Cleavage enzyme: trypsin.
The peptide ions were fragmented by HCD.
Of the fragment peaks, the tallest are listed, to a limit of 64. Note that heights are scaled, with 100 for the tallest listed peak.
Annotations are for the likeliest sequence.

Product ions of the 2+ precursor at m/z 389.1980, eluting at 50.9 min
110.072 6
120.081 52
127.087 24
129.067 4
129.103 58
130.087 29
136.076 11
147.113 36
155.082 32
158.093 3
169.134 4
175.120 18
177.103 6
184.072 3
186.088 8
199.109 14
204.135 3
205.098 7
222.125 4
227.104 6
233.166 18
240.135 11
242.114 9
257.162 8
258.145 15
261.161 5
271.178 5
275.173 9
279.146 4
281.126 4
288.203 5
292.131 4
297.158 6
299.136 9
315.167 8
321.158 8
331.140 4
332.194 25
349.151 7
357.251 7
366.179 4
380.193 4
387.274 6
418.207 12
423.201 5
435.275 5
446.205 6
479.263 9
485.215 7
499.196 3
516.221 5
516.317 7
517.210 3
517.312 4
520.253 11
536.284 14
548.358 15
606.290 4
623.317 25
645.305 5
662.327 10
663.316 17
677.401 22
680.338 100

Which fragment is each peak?
147.113 [y1], 275.173 [y2], 332.194 [y3], 479.263 [y4], 240.135 [y4²⁺], 536.284 [y5], 623.317 [y6], 680.338 [y7], 155.082 [b2], 242.114 [b3], 299.136 [b4], 446.205 [b5], 129.103 [y1-H2O], 130.087 [y1-NH3], 257.162 [y2-H2O], 258.145 [y2-NH3], 315.167 [y3-NH3], 606.290 [y6-NH3], 662.327 [y7-H2O], 663.316 [y7-NH3], 281.126 [b4-H2O], 485.215 [b6-H2O], 127.087 [a2], 418.207 [a5], 380.193 [p-H2O²⁺], 158.093 [internal-GQ-CO], 177.103 [internal-GF-CO], 186.088 [internal-GQ], 205.098 [internal-GF], 292.131 [internal-SGF], 349.151 [internal-GSGF], 120.081 [immonium F]

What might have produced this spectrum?
PGSGFGQK
Conf.: 0.99
Alternatives: none in contention

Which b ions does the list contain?
b2, b3, b4 and b5.

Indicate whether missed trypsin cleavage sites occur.
None.

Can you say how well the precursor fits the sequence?
Computed m/z 389.1981, giving -0.3 ppm error.

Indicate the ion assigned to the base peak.
m/z 680.338, ion y7, the last 7 residues (GSGFGQK), charge 1+.